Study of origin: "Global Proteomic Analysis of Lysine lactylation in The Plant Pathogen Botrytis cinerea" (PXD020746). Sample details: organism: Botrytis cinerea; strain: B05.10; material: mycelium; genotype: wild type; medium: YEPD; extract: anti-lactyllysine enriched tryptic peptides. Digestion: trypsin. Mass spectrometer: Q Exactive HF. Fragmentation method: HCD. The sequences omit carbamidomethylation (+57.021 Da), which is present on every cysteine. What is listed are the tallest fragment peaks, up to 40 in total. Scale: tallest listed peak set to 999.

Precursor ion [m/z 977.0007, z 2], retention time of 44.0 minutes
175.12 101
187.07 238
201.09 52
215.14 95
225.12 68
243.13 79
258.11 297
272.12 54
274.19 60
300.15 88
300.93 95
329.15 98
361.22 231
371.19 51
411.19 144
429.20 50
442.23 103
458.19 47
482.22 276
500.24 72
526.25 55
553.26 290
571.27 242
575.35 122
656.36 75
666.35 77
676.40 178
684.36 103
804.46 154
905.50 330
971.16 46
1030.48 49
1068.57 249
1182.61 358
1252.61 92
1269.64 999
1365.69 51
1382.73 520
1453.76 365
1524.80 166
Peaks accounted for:
1269.64  y10
1382.73  y11
1453.76  y12
1182.61  y9
905.50  y7
258.11  GEA internal
553.26  b6-H2O
482.22  b5-H2O
1068.57  y8
571.27  b6
187.07  GE internal
361.22  y3
676.40  y5
1524.80  y13
804.46  y6
411.19  b4-H2O
575.35  y4
684.36  b7
175.12  y1
329.15  GEAA internal
215.14  a2
1252.61  y10-NH3
300.15  b3
243.13  b2
666.35  b7-H2O
656.36  a7
500.24  b5
225.12  b2-H2O
274.19  y2
272.12  EAA internal
201.09  EA internal
371.19  LGEA internal
1365.69  y11-NH3
429.20  b4
1030.48  b10-H2O
Sequence: ELGEAALSNYTQTK[+86.0368]SVR (very likely)
Calculated monoisotopic mass: 1951.9851 Da
Intensity explained: 95%
Bonds covered: 15 of 16
Measured neutral mass: 1951.987 Da
Order taken from the database: E1-L2